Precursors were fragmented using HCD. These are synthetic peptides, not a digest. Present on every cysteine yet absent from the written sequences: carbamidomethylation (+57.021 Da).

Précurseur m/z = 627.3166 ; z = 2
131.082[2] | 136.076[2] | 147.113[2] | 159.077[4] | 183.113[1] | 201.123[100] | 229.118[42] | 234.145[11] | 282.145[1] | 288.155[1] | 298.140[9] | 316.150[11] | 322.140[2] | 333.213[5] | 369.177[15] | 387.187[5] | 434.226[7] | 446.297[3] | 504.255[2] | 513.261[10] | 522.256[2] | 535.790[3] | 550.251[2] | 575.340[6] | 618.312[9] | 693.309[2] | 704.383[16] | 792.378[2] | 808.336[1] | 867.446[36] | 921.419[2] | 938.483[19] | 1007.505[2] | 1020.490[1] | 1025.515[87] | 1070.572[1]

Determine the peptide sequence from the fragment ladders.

The precursor, m/z 627.3166 with charge state 2+, has neutral mass 1252.619 Da.

From a start of water plus a proton (19.018), the y ions read from the C-terminal end:
y1 147.113: +128.095 = K
y2 234.145: +87.032 = S
y3 333.213: +99.068 = V
y4 446.297: +113.084 = L/I
y5 575.340: +129.043 = E
y6 704.383: +129.043 = E
y7 867.446: +163.063 = Y
y8 938.483: +71.037 = A
y9 1025.515: +87.032 = S
From the last y ion to the whole peptide (MH+): 228.11 = a gap that may be D + L/I, or E + V, or M + P (this step gives no order)

b ladder from the N-terminus, baseline proton = 1.007:
b2 229.118: +228.111 = a gap that may be D + L/I, or E + V, or M + P (this step gives no order)
b3 316.150: +87.032 = S
b4 387.187: +71.037 = A
b5 550.251: +163.064 = Y
b7 808.336: +258.085 = maybe E + E
b8 921.419: +113.083 = L/I
b9 1020.490: +99.071 = V
What is left from the last b ion to MH+ less water: 215.13 = a gap that may be K + S (this step gives no order)

So far the sequence reads [gap 228.111]SAYEELVSK, with masses in place of the unread parts. L is written for L/I.

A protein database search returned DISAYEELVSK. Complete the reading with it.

228.111 Da is DI, whose residues add up to 228.111.
Whole peptide: calculated 1252.619 Da, measured 1252.619.

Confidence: high, 99%
Peak annotations: 131.082 -> internal SA-CO; 136.076 -> Imm-Y; 147.113 -> y1; 159.077 -> internal SA; 201.123 -> a2; 229.118 -> b2; 234.145 -> y2; 288.155 -> a3; 298.140 -> b3-H2O; 316.150 -> b3; 322.140 -> internal SAY; 333.213 -> y3; 369.177 -> b4-H2O; 387.187 -> b4; 434.226 -> y7^2; 446.297 -> y4; 504.255 -> y9-H2O^2; 513.261 -> y9^2; 522.256 -> a5; 550.251 -> b5; 575.340 -> y5; 618.312 -> prec-H2O^2; 704.383 -> y6; 808.336 -> b7; 867.446 -> y7; 921.419 -> b8; 938.483 -> y8; 1007.505 -> y9-H2O; 1020.490 -> b9; 1025.515 -> y9